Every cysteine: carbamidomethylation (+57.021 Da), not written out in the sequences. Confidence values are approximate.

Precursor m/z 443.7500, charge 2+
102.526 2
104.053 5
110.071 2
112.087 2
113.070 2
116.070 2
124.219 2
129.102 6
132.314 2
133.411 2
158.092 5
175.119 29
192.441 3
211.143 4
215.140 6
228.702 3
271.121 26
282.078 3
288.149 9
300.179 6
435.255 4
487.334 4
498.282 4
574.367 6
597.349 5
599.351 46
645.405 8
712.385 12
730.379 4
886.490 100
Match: MRPLVDR, probability 0.90
Modified residues: none
Error: -0.0 ppm
Matched intensity: 81%
Residues the ladder does not order: M1-R2, P3-L4
Explained peaks:
102.526 2 ?
104.053 5 immonium M
110.071 2 ?
112.087 2 immonium R-NH3
113.070 2 ?
116.070 2 ?
124.219 2 ?
129.102 6 ?
132.314 2 ?
133.411 2 ?
158.092 5 y(1)-NH3
175.119 29 y(1)
192.441 3 ?
211.143 4 internal PL
215.140 6 ?
228.702 3 ?
271.121 26 b(2)-NH3
282.078 3 ?
288.149 9 b(2)
300.179 6 y(5)²⁺
435.255 4 ?
487.334 4 ?
498.282 4 b(4)
574.367 6 ?
597.349 5 b(5)
599.351 46 y(5)
645.405 8 ?
712.385 12 b(6)
730.379 4 ?
886.490 100 precursor

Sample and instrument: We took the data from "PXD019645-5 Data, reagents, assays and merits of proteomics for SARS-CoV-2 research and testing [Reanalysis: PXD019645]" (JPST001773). Proteins were digested with trypsin. The mass spectrometer used for acquisition was Orbitrap Fusion Lumos.